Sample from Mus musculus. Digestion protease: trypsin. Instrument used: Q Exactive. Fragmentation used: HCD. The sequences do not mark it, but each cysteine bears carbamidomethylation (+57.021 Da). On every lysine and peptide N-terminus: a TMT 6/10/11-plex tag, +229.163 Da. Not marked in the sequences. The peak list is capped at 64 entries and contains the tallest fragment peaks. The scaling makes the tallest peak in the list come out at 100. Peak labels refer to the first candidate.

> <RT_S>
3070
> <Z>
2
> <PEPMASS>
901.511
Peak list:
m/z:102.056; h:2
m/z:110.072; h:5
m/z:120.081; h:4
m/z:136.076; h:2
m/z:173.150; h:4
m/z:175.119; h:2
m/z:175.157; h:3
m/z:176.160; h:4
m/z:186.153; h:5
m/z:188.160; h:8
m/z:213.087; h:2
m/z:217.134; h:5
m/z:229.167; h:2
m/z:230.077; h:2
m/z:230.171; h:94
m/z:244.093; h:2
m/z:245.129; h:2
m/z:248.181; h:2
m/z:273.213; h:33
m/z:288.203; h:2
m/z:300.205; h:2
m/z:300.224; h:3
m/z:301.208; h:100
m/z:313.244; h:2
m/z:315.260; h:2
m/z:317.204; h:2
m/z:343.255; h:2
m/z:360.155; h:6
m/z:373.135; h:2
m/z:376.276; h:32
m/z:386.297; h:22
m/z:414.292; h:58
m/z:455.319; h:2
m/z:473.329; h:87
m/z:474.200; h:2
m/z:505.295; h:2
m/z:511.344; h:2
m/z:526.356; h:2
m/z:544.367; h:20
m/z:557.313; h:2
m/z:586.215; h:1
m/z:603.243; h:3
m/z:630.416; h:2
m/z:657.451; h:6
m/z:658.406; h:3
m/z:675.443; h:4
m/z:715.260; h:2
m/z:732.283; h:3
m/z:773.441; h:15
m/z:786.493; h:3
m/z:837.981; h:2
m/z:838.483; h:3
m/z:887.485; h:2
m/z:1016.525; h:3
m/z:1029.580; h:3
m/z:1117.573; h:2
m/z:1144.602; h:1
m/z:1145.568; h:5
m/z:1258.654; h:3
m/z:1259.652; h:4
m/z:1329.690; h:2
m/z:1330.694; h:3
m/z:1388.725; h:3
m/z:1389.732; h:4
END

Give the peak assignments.
376.276  y1
473.329  y2
544.367  y3
657.451  y4
786.493  y5
1029.580  y7
343.255  b1
1258.654  b8
455.319  y2-H2O
526.356  y3-H2O
315.260  a1
373.135  internal NEE
102.056  imm(E)
120.081  imm(F)
230.171  intact tag
1259.652  b8 isotope

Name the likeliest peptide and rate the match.
1. LPFWNEEIAPK	0.90

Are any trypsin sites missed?
None were missed.

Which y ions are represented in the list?
y1, y2, y3, y4, y5 and y7.

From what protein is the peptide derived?
Phosphoglycerate mutase 2 (Pgam2, O70250), residues 164 to 174.

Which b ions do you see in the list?
b1 and b8.